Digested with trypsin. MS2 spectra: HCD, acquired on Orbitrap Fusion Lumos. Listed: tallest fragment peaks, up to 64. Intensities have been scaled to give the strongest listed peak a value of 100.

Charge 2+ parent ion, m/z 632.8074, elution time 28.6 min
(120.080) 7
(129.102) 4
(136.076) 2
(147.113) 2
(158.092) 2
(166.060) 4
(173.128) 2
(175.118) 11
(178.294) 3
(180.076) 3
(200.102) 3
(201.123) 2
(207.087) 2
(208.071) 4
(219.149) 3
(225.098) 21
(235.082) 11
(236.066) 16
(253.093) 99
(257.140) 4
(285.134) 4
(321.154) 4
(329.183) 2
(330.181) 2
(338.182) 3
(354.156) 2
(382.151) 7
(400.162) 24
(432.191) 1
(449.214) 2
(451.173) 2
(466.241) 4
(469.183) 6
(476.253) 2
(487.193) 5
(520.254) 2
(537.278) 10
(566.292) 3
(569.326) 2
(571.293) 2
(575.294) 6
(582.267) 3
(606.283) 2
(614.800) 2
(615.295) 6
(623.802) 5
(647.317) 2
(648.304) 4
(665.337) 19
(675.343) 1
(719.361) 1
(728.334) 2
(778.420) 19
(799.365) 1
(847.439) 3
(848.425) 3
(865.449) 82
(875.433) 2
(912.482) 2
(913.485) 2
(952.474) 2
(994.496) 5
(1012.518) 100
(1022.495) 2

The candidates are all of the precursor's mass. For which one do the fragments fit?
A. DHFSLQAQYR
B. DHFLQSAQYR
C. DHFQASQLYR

Answer: A (DHFSLQAQYR). For the b and y ions, the match counts are 14 for A, 12 for B and 7 for C.

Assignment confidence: 99%
Matched peaks: 175.118 [y1]; 338.182 [y2]; 466.241 [y3]; 537.278 [y4]; 665.337 [y5]; 778.420 [y6]; 865.449 [y7]; 1012.518 [y8]; 575.294 [y9²⁺]; 253.093 [b2]; 400.162 [b3]; 487.193 [b4]; 728.334 [b6]; 799.365 [b7]; 158.092 [y1-NH3]; 321.154 [y2-NH3]; 449.214 [y3-NH3]; 520.254 [y4-NH3]; 648.304 [y5-NH3]; 847.439 [y7-H2O]; 848.425 [y7-NH3]; 566.292 [y9-H2O²⁺]; 235.082 [b2-H2O]; 382.151 [b3-H2O]; 469.183 [b4-H2O]; 582.267 [b5-H2O]; 225.098 [a2]; 623.802 [precursor-H2O²⁺]; 173.128 [int. SL-CO]; 200.102 [int. QA]; 201.123 [int. SL]; 257.140 [int. HF-CO]; 285.134 [int. HF]; 329.183 [int. SLQ]; 476.253 [int. FSLQ]; 120.080 [Imm-F]; 136.076 [Imm-Y]